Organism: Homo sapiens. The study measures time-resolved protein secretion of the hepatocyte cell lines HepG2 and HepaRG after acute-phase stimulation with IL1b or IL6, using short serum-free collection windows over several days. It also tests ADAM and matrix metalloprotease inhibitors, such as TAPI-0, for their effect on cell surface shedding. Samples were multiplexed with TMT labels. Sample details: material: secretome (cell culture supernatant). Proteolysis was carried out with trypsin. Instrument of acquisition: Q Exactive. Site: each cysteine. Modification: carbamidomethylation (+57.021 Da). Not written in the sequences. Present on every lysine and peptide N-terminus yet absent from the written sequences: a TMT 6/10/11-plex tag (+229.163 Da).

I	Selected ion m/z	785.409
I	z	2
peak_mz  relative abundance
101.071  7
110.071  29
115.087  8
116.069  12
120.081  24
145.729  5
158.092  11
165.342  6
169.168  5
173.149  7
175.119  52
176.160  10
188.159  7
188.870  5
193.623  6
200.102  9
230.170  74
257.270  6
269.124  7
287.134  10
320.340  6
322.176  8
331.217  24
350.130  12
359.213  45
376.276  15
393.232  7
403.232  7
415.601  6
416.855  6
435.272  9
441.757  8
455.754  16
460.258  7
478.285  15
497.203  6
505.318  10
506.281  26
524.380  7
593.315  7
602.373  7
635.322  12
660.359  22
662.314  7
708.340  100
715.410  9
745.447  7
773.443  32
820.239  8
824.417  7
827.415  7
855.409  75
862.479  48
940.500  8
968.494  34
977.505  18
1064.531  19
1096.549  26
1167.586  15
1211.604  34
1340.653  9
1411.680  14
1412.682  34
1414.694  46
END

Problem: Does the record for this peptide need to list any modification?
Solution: Nope.

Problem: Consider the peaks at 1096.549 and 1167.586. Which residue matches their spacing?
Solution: The residue mass of alanine (A) is 71.037, which matches the gap of 71.037.

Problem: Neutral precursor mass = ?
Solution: Neutral mass = 2 × (m/z − 1.00728) = 1568.803 Da.

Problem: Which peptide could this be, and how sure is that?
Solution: EFSDFIQAVER
Reliability: 0.99
Competing matches: nothing close

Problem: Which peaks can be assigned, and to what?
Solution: Imm-Q (101.071) | Imm-F (120.081) | y1-NH3 (158.092) | y1 (175.119) | int(QA) (200.102) | cleaved tag (230.170) | y2-NH3 (287.134) | a1 (331.217) | b1 (359.213) | y3 (403.232) | int(FIQA) (460.258) | a2 (478.285) | int(FSDF) (497.203) | b2 (506.281) | b3 (593.315) | b4 (708.340) | y6 (715.410) | a5 (827.415) | b5 (855.409) | y7 (862.479) | a6 (940.500) | b6 (968.494) | y8 (977.505) | y9 (1064.531) | b7 (1096.549) | b8 (1167.586) | y10 (1211.604)

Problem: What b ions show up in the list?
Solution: b1, b2, b3, b4, b5, b6, b7 and b8.